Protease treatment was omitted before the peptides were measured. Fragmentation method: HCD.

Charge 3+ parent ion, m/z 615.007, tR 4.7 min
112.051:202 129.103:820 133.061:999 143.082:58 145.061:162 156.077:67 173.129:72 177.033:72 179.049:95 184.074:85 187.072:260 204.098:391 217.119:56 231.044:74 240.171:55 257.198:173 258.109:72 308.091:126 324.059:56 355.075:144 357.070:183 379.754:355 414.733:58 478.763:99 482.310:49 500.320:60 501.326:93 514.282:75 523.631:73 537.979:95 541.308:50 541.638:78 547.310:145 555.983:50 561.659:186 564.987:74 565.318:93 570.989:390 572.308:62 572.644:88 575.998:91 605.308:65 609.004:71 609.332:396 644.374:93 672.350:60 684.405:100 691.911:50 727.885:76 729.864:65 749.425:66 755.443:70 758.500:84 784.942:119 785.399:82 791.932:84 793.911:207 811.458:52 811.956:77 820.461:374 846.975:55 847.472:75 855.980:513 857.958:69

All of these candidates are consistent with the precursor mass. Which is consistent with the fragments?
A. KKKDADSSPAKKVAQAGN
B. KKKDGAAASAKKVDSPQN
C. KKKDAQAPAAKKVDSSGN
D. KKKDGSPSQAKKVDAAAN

Answer: D (KKKDGSPSQAKKVDAAAN). Counting the matched b and y ions gives 9 for A, 9 for B, 9 for C and 18 for D.

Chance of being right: 99%
Identified fragments:
b2++	129.10
y1	133.06
internal-AA	143.08
internal-GS	145.06
y2-NH3	187.07
y2	204.10
b2-NH3	240.17
b2	257.20
y3-NH3	258.11
b8++	414.73
b9++	478.76
b4-H2O	482.31
b4	500.32
b10++	514.28
y17+++	572.31
y17+++ iso1	572.64
prec-H2O+++	609.00
prec-NH3+++	609.33
b6	644.37
y14++	672.35
b13++	691.91
y15++	729.86
b14++	749.43
b15++	784.94
y16-NH3++	785.40
y16++	793.91
b16-H2O++	811.46
b16-H2O++ iso1	811.96
b16++	820.46
b17-H2O++	846.98
b17-NH3++	847.47
b17++	855.98
y17++	857.96